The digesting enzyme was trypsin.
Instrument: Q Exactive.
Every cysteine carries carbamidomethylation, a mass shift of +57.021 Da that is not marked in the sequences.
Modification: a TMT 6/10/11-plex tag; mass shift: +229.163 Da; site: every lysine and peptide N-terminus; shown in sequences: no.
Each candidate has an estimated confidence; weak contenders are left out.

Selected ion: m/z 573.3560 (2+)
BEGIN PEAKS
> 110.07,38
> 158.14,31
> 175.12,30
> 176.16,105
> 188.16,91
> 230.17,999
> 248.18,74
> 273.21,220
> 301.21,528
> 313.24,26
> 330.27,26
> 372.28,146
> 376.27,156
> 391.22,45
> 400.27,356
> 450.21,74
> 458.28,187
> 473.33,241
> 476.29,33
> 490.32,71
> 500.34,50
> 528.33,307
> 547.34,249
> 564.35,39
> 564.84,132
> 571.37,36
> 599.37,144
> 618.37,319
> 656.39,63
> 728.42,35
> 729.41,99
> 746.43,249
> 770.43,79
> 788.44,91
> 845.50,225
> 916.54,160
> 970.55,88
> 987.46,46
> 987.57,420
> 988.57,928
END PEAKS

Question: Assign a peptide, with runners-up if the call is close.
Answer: AVQAGNK
Estimated confidence: confident, 99%

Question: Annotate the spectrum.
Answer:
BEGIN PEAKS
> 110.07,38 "unknown"
> 158.14,31 "unknown"
> 175.12,30 "unknown"
> 176.16,105 "unknown"
> 188.16,91 "unknown"
> 230.17,999 "tag ion"
> 248.18,74 "unknown"
> 273.21,220 "a1"
> 301.21,528 "b1"
> 313.24,26 "unknown"
> 330.27,26 "unknown"
> 372.28,146 "a2"
> 376.27,156 "y1"
> 391.22,45 "unknown"
> 400.27,356 "b2"
> 450.21,74 "unknown"
> 458.28,187 "unknown"
> 473.33,241 "unknown"
> 476.29,33 "unknown"
> 490.32,71 "y2"
> 500.34,50 "a3"
> 528.33,307 "b3"
> 547.34,249 "y3"
> 564.35,39 "p-H2O 2+"
> 564.84,132 "p-NH3 2+"
> 571.37,36 "a4"
> 599.37,144 "b4"
> 618.37,319 "y4"
> 656.39,63 "b5"
> 728.42,35 "unknown"
> 729.41,99 "y5-NH3"
> 746.43,249 "y5"
> 770.43,79 "b6"
> 788.44,91 "unknown"
> 845.50,225 "y6"
> 916.54,160 "unknown"
> 970.55,88 "unknown"
> 987.46,46 "unknown"
> 987.57,420 "unknown"
> 988.57,928 "unknown"
END PEAKS

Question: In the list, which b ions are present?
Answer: b1, b2, b3, b4, b5 and b6.